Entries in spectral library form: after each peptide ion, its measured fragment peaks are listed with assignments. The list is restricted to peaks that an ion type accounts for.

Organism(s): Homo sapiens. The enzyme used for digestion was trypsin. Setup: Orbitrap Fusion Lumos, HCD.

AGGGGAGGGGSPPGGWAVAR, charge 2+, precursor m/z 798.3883
910.487  1.00 y9
813.435  0.62 y8
1225.604  0.21 y14
175.118  0.17 y1
716.382  0.15 y7
416.261  0.15 y4
1207.593  0.12 y14-H2O
246.156  0.12 y2
1111.562  0.11 y12
1054.535  0.11 y11
1168.581  0.11 y13
300.129  0.10 b5
Est. probability: 0.99